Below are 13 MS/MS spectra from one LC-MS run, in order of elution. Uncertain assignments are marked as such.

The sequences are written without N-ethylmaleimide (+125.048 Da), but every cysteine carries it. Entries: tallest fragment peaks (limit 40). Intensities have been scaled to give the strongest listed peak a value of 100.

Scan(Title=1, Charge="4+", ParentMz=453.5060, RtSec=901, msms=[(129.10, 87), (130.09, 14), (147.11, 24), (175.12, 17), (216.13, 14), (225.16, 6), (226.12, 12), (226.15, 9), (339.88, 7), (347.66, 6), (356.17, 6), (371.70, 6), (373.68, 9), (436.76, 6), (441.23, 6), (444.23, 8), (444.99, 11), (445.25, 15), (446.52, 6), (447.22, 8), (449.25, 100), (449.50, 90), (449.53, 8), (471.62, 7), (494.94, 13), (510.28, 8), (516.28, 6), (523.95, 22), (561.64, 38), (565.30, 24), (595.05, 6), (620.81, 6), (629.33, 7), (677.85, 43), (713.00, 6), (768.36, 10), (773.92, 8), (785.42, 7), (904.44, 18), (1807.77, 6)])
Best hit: KISKPQPKPQSENTTK
Certainty: 0.99
Precursor error: +0.0 ppm
Intensity explained: 76%
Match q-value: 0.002
Precursor neutral mass: 1809.995 Da
Peak identities:
- y1-H2O, 129.10
- y1-NH3, 130.09
- y1, 147.11
- internal-SK, 216.13
- b2-NH3, 225.16
- internal-PQ, 226.12
- internal-KP, 226.15
- prec-NH3++++, 449.25
- prec-NH3++++ 13C, 449.50
- y13+++, 494.94
- y14+++, 523.95
- y15+++, 561.64
- y10++, 565.30
- y11-NH3++, 620.81
- y11++, 629.33
- y12++, 677.85
- b14-NH3++, 773.92
- y14++, 785.42
- y8, 904.44

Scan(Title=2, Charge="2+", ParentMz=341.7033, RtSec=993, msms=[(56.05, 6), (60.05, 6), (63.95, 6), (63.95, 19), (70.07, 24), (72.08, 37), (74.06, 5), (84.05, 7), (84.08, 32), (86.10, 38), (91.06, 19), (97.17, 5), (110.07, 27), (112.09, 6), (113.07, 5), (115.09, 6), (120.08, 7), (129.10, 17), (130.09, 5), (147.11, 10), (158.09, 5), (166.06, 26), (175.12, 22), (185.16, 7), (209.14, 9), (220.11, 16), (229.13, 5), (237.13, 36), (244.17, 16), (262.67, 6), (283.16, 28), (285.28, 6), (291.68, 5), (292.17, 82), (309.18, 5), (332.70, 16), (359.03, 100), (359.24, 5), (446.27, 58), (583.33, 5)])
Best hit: no peptide assigned
Precursor neutral mass: 681.392 Da

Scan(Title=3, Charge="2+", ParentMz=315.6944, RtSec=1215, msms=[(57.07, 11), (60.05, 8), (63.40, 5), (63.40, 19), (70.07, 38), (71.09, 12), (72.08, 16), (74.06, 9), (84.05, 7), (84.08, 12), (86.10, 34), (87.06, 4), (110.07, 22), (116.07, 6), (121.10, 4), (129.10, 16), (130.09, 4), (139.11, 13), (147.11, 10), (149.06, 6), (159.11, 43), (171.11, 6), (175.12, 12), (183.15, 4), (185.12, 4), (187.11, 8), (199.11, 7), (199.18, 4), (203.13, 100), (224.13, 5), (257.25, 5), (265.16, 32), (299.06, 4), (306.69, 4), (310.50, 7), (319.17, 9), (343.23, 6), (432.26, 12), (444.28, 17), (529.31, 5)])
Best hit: unassigned
Precursor neutral mass: 629.374 Da

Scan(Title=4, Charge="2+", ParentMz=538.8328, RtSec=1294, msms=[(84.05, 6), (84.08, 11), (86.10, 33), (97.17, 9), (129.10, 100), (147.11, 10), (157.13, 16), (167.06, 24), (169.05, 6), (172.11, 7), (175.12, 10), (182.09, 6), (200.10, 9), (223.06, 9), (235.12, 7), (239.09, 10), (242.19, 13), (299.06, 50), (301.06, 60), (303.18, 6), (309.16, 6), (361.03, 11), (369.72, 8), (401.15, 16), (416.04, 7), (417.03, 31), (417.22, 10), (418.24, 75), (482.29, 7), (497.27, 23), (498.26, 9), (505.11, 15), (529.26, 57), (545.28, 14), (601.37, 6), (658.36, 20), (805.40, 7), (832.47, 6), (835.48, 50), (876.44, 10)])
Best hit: LKPHQVAGVK
Certainty: 0.90
Precursor error: +0.8 ppm
Intensity explained: 40%
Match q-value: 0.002
Precursor neutral mass: 1075.651 Da
Peak identities:
- imm Q-NH3, 84.05
- imm K-NH3, 84.08
- imm L/I, 86.10
- y1-H2O, 129.10
- y1, 147.11
- b2, 242.19
- y7++, 369.72
- y8++, 418.24
- y9++, 482.29
- y6, 601.37
- y8, 835.48

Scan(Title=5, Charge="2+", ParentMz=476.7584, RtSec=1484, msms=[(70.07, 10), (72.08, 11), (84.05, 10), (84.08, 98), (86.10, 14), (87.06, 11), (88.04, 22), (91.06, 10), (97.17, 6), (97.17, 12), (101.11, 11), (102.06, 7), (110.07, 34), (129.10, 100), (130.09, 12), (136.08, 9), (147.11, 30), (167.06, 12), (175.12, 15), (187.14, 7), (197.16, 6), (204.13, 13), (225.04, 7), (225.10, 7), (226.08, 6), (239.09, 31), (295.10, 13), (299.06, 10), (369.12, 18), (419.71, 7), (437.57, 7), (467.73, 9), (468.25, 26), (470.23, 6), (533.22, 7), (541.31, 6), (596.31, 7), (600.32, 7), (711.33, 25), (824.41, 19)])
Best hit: KLDYTQGK
Certainty: 0.95
Precursor error: -0.3 ppm
Intensity explained: 59%
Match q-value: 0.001
Precursor neutral mass: 951.502 Da
Peak identities:
- imm Q-NH3, 84.05
- imm K-NH3, 84.08
- imm L/I, 86.10
- imm D, 88.04
- a1, 101.11
- y1-H2O, 129.10
- y1-NH3, 130.09
- imm Y, 136.08
- y1, 147.11
- y2, 204.13
- prec-NH3++, 468.25
- y5, 596.31
- y6, 711.33
- y7, 824.41

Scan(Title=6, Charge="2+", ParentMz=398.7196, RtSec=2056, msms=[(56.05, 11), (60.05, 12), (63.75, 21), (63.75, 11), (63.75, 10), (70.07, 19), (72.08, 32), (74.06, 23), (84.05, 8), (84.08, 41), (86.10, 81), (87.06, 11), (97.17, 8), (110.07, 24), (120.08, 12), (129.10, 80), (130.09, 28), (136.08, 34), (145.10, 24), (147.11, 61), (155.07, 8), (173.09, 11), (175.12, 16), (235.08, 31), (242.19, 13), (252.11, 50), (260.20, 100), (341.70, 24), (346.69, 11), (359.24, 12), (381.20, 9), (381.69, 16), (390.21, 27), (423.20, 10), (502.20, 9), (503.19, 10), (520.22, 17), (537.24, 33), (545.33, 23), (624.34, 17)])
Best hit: NHGLDLK
Certainty: 0.75
Precursor neutral mass: 795.425 Da
Peak identities:
- imm K-NH3, 84.08
- imm L/I, 86.10
- a1, 87.06
- imm H, 110.07
- y1-H2O, 129.10
- y1-NH3, 130.09
- y1, 147.11
- b2-NH3, 235.08
- y2-H2O, 242.19
- b2, 252.11
- y2, 260.20
- y6++, 341.70
- prec-NH3++, 390.21
- internal-HGLD, 423.20
- b5-NH3, 520.22
- b5, 537.24
- y5, 545.33

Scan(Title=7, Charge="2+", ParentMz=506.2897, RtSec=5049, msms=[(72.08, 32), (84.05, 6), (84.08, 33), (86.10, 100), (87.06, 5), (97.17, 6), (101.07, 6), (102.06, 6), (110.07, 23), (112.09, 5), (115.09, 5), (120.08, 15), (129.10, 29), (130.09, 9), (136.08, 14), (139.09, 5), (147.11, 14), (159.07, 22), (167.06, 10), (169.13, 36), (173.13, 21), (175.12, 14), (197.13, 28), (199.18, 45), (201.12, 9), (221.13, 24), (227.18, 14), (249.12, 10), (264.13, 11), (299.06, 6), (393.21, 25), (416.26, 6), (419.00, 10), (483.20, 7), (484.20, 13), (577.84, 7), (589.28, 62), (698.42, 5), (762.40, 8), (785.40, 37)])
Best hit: LIPVPESEK
Certainty: 0.45
Precursor neutral mass: 1010.565 Da
Peak identities:
- imm V, 72.08
- imm E-H2O, 84.05
- imm K-NH3, 84.08
- imm L/I, 86.10
- imm E, 102.06
- y1-H2O, 129.10
- y1-NH3, 130.09
- y1, 147.11
- internal-PV-CO, 169.13
- internal-PV, 197.13
- a2, 199.18
- b2, 227.18
- y7++, 393.21
- y5, 589.28
- y7, 785.40

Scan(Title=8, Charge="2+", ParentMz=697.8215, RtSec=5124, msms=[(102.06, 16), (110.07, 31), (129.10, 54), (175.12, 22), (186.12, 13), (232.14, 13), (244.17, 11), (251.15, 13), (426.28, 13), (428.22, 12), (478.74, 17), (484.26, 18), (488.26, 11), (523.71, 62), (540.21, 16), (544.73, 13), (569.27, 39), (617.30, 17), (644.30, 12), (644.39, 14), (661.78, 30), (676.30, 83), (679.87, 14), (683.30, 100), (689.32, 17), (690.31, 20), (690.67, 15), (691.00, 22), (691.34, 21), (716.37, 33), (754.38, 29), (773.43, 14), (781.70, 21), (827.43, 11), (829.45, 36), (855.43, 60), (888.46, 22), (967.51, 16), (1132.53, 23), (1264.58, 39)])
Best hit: no peptide assigned
Precursor neutral mass: 1393.628 Da
Some peaks fit a peptide that may have been co-isolated: RIGVFAEDEDTTGKSYSGR, 3+, precursor 696.67. Ions: y1 175.12, y2 232.14, b4 426.28, y5 569.27, b6 644.39, y7 754.38, b7 773.43, y8 855.43, b8 888.46, b10 1132.53

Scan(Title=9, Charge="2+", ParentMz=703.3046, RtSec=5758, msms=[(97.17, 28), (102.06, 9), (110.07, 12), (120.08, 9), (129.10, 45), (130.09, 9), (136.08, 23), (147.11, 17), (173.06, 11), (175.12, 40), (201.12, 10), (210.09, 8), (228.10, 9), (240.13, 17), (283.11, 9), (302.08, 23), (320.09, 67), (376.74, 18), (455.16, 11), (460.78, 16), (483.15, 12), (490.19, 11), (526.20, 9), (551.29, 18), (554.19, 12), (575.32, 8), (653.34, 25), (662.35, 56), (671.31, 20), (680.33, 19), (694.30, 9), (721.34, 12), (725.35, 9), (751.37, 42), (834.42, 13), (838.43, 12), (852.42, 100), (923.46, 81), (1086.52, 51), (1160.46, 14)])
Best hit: not identified
Precursor neutral mass: 1404.595 Da

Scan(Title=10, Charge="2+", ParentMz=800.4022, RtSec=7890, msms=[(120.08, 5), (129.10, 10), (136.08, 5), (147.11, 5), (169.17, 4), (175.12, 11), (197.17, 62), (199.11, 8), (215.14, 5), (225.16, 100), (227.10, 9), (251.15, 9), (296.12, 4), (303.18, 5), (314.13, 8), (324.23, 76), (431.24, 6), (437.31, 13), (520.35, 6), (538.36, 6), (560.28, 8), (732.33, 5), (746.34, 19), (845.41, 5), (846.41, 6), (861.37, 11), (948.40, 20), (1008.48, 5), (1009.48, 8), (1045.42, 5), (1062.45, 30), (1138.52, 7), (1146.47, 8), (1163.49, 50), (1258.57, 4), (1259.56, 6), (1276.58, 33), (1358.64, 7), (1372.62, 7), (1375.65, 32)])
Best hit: not identified
Precursor neutral mass: 1598.790 Da

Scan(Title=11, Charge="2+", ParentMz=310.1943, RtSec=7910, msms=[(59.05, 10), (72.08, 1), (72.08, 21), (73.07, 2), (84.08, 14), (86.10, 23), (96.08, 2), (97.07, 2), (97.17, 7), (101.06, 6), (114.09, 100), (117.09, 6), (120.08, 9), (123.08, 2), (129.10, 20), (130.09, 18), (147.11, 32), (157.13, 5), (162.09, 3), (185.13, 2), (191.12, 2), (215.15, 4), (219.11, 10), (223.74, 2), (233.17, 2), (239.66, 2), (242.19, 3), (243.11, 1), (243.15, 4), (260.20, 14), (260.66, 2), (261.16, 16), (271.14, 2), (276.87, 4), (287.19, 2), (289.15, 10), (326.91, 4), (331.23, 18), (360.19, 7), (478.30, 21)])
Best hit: unknown
Precursor neutral mass: 618.374 Da

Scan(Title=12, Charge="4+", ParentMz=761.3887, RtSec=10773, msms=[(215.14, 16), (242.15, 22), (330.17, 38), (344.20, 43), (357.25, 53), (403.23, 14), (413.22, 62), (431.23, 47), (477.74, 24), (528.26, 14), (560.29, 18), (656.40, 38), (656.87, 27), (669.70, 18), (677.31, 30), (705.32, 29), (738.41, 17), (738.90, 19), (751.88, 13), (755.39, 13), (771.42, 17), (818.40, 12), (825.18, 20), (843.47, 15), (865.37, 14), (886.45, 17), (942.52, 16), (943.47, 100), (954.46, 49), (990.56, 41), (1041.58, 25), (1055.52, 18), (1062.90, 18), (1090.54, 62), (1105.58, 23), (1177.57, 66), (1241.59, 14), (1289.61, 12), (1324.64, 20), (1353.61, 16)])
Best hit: not identified
Precursor neutral mass: 3041.526 Da
Some peaks fit a peptide that may have been co-isolated: KLEELESLVWTPEHSLTDR, 3+, precursor 761.39. Ions: b8 942.52, y8 954.46, b9 1041.58, y9 1055.52, y10 1241.59

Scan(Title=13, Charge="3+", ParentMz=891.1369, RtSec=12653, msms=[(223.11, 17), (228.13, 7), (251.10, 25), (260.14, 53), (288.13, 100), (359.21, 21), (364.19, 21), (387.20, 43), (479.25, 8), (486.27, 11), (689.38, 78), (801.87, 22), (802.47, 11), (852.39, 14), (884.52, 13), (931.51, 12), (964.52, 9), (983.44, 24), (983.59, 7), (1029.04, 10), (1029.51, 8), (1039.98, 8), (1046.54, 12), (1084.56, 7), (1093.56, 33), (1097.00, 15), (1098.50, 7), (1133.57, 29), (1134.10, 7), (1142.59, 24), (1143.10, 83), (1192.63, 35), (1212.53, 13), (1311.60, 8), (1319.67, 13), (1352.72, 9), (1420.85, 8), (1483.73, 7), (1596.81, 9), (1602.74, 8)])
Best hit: unidentified
Precursor neutral mass: 2670.389 Da

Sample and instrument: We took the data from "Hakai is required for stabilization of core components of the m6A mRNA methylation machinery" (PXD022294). Sample species: Drosophila melanogaster. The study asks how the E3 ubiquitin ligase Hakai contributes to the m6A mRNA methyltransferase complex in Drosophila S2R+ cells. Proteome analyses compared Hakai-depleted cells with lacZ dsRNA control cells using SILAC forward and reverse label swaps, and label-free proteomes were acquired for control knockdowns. Conditions of this sample: strain: S2R+; material: cells; genotype: control knockdown (lacZ dsRNA). The proteins were cleaved with trypsin. These are HCD spectra acquired on Q Exactive Plus.